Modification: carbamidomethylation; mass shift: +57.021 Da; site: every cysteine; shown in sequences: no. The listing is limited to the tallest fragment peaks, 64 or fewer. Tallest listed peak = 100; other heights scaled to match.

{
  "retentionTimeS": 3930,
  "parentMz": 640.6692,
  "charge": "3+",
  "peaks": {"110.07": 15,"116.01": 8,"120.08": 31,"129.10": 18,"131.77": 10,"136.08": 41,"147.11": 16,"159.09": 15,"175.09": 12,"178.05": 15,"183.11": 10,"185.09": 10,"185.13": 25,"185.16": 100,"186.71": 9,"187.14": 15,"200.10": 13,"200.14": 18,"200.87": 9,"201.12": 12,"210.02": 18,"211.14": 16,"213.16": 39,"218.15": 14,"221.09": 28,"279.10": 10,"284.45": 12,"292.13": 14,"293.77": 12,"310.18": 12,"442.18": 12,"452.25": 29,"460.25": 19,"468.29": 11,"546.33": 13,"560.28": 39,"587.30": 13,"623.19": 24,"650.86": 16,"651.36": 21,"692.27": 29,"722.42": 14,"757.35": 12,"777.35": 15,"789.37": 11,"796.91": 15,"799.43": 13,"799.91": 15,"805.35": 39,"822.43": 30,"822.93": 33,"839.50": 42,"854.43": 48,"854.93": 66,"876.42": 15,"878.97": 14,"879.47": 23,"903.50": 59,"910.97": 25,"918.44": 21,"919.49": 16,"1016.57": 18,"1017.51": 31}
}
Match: VLDFEH(ox)FLPM(ox)LQTVAK (about even, 55%)
Measured neutral mass: 1918.986 Da
Fragment ions:
| m/z | ion |
|---|---|
| 147.11 | y1+ |
| 218.15 | y2+ |
| 546.33 | y5+ |
| 903.50 | y8+ |
| 452.25 | y8++ |
| 1016.57 | y9+ |
| 796.91 | y13++ |
| 854.43 | y14++ |
| 910.97 | y15++ |
| 213.16 | b2+ |
| 757.35 | b6+ |
| 1017.51 | b8+ |
| 129.10 | y1-H2O+ |
| 200.14 | y2-H2O+ |
| 201.12 | y2-NH3+ |
| 839.50 | y8-CH4SO+ |
| 822.43 | y14-CH4SO++ |
| 878.97 | y15-CH4SO++ |
| 310.18 | b3-H2O+ |
| 185.16 | a2+ |
| 110.07 | imm H |
| 120.08 | imm F |
| 822.93 | y14-CH4SO++ isotope |
| 854.93 | y14++ isotope |
| 879.47 | y15-CH4SO++ isotope |

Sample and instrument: Sample organism: Homo sapiens. Recorded for this sample: strain: PC-3; material: cells; extract: streptavidin pull-down of APEX-biotinylated proteins; silac mix: light empty-vector APEX control and heavy APEX-G3BP1. Cleavage enzyme: trypsin. Instrument = Orbitrap Fusion Lumos; fragmentation = HCD.